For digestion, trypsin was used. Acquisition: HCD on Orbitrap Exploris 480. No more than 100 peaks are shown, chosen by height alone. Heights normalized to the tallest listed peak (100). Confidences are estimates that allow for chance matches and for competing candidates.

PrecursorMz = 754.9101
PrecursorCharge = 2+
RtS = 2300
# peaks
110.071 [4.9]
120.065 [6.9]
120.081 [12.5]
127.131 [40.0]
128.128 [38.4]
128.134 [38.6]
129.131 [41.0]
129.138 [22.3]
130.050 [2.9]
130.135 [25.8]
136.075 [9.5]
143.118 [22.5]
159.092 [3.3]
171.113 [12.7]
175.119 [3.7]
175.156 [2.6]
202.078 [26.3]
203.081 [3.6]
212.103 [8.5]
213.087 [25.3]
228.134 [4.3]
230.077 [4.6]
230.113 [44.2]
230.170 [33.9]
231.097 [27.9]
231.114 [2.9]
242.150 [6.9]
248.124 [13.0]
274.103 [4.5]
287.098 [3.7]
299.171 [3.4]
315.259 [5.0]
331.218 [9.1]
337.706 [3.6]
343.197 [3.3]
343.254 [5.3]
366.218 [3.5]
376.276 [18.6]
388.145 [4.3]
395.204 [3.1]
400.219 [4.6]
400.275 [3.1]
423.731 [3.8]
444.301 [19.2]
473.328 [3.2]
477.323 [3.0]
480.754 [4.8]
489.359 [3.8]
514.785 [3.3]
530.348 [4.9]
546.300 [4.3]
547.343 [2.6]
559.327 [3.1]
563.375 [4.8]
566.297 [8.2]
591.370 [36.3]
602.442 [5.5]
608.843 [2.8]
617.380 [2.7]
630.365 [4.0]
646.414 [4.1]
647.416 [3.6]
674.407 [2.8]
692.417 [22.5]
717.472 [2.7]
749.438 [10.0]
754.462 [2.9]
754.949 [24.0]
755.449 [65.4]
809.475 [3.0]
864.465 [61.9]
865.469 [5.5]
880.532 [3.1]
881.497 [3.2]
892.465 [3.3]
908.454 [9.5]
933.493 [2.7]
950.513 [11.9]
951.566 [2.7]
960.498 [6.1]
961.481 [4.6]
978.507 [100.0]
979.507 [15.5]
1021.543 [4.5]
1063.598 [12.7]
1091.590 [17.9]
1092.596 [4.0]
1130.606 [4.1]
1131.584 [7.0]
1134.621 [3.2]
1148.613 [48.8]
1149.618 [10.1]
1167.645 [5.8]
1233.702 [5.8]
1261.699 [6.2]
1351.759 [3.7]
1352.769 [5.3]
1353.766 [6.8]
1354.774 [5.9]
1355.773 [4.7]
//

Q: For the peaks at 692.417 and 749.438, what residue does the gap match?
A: The residue mass of glycine (G) is 57.021, which matches the gap of 57.021.

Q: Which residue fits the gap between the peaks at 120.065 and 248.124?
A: Spacing 128.059 -> glutamine (Q), residue mass 128.059.

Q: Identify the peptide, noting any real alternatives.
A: (tmt)-TLFTGDNIGLQT (very strong)

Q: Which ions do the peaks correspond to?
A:
m/z 120.065: y1 +T
m/z 248.124: y2 +Q
m/z 331.218: b1 +(tmt)-T
m/z 444.301: b2 +L
m/z 591.370: b3 +F
m/z 692.417: b4 +T
m/z 749.438: b5 +G
m/z 864.465: b6 +D
m/z 978.507: b7 +N
m/z 1091.590: b8 +I
m/z 1148.613: b9 +G
m/z 1261.699: b10 +L
m/z 230.113: y2-H2O
m/z 231.097: y2-NH3
m/z 343.197: y3-H2O
m/z 400.219: y4-H2O
m/z 674.407: b4-H2O
m/z 960.498: b7-H2O
m/z 961.481: b7-NH3
m/z 1130.606: b9-H2O
m/z 1131.584: b9-NH3
m/z 563.375: a3
m/z 950.513: a7
m/z 1063.598: a8
m/z 1233.702: a10
m/z 143.118: internal IG-CO
m/z 171.113: internal IG
m/z 228.134: internal NI
m/z 230.077: internal DN
m/z 242.150: internal LQ
m/z 274.103: internal TGD
m/z 287.098: internal GDN
m/z 299.171: internal GLQ
m/z 388.145: internal TGDN
m/z 120.081: imm(F)
m/z 230.170: intact tag
m/z 127.131: reporter
m/z 128.128: reporter
m/z 128.134: reporter
m/z 129.131: reporter
m/z 129.138: reporter
m/z 130.135: reporter
m/z 231.114: y2-H2O iso1
m/z 865.469: b6 iso1
m/z 979.507: b7 iso1
m/z 1092.596: b8 iso1
m/z 1149.618: b9 iso1

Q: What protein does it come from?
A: Type VI secretion system contractile sheath protein TssC (AOB46_20800, A0A0N0IU16, Chryseobacterium indologenes), residues 336 to 347; the same sequence is also encoded elsewhere (other genes: 5).

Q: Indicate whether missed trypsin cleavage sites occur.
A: The peptide contains none.

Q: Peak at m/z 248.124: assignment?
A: The m/z 248.124 peak is y2, meaning the last 2 residues (QT), charge 1+.